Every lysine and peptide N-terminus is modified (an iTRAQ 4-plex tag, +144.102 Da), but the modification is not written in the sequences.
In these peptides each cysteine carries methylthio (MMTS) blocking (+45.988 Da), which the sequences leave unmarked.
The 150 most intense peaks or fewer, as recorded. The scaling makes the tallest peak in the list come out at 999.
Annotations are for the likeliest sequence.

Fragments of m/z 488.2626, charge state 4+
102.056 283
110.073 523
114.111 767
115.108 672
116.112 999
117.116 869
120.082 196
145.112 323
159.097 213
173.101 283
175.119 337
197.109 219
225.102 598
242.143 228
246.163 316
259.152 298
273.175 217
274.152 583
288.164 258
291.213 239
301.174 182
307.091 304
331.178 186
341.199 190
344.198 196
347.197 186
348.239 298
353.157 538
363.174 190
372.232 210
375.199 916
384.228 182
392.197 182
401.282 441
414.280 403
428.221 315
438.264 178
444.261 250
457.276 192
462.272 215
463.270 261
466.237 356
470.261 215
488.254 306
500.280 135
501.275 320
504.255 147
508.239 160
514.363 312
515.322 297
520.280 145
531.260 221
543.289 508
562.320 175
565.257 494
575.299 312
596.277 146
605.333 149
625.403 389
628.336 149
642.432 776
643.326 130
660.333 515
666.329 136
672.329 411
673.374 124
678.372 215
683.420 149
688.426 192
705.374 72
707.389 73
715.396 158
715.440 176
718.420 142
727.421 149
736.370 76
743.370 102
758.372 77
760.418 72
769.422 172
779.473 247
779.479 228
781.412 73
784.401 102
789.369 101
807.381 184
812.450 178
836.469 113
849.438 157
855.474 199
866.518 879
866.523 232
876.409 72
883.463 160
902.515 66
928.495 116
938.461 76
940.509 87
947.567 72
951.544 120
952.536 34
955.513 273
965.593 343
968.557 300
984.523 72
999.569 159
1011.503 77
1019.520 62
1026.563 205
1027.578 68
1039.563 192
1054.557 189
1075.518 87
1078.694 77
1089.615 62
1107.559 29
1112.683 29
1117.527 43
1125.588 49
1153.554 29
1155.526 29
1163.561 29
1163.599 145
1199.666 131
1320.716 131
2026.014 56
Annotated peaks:
y1 +R	175.119
y3 +LL	401.282
y4 +L	514.363
y5 +Q	642.432
y6 +H	779.479
y7 +S	866.523
y8 +V	965.593
y9 +L	1078.694
b1 +E	274.152
b2 +T	375.199
b4 +PA	543.289
b5 +E	672.329
b6 +A	743.370
y5-NH3	625.403
y8-H2O	947.567
a3	444.261
int SHQ	353.157
int SHQL	466.237
imm(E)	102.056
imm(H)	110.073
reporter ion	114.111
reporter ion	115.108
reporter ion	116.112
reporter ion	117.116
Putative peptide: ETPAEAELVSHQLLLR
ID confidence: 90%
Mods: only the fixed ones
Elemental formula: C83[13C]3H144N23[15N]O27
Mass error: -25.1 ppm
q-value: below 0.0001
Protein: Proline--tRNA ligase (proS, B5EKH7)
Protein positions: 13-28
Organism: Acidithiobacillus ferrooxidans
Order taken from the database: P3-A4

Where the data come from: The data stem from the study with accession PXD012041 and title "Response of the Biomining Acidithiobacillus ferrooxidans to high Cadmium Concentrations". The sample analysed here came from Acidithiobacillus ferrooxidans ATCC 53993. Sample details: strain: ATCC 53993; material: cells; itraq mix: control (114), adapted to 100 mM CdSO4 (115), 60 min shock in 75 mM CdSO4 (116). Digest: trypsin. Spectrometer: TripleTOF 5600.